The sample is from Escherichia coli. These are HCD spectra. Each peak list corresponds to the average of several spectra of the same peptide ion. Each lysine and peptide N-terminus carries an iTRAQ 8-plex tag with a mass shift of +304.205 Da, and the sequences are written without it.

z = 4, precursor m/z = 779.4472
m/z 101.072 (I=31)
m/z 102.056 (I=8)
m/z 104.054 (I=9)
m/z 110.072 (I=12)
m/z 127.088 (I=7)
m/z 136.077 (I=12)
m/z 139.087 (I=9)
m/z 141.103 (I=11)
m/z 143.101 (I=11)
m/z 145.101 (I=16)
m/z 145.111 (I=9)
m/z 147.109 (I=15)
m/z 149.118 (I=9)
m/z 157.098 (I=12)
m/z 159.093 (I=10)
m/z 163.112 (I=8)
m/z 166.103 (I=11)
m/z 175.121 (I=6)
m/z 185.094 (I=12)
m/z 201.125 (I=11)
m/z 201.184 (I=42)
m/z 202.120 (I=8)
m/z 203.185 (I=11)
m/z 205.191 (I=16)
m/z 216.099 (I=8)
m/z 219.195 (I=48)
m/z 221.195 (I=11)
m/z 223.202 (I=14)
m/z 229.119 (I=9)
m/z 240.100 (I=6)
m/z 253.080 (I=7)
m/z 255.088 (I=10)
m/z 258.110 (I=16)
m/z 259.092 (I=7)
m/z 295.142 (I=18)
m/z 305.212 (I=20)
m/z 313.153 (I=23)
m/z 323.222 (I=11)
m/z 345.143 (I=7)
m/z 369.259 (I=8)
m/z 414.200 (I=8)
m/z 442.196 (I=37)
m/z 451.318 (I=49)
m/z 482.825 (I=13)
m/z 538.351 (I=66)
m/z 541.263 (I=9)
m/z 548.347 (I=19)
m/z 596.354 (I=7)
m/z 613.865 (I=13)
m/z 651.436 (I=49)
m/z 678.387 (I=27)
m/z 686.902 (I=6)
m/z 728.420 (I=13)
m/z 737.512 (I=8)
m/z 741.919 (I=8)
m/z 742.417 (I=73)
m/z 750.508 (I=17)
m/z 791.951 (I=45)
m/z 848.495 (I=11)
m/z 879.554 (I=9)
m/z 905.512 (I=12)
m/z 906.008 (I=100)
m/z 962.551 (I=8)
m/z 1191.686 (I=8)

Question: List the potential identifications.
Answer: KINMMEQVLDIPSQEVISK
Est. probability: 0.99

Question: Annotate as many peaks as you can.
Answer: [(101.072, "Imm-Q"), (102.056, "Imm-E"), (104.054, "Imm-M"), (157.098, "int. PS-CO"), (185.094, "int. PS"), (201.125, "int. IS"), (216.099, "int. SQ"), (229.119, "int. LD"), (240.100, "int. EQ-H2O"), (258.110, "int. EQ"), (295.142, "int. PSQ-H2O"), (305.212, "intact tag"), (313.153, "int. PSQ"), (345.143, "int. SQE"), (369.259, "b1(2+)"), (442.196, "int. PSQE"), (451.318, "y1"), (482.825, "b3(2+)"), (538.351, "y2"), (541.263, "int. PSQEV"), (548.347, "b4(2+)"), (596.354, "y8(2+)"), (613.865, "b5(2+)"), (651.436, "y3"), (678.387, "b6(2+)"), (737.512, "b1"), (742.417, "b7(2+)"), (750.508, "y4"), (791.951, "b8(2+)"), (848.495, "b9(2+)"), (879.554, "y5"), (906.008, "b10(2+)"), (962.551, "b11(2+)"), (1191.686, "y8")]

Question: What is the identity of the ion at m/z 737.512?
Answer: The signal at m/z 737.512 corresponds to b1, namely the first residue (K), charge 1+.

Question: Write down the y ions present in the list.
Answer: y1, y2, y3, y4, y5 and y8.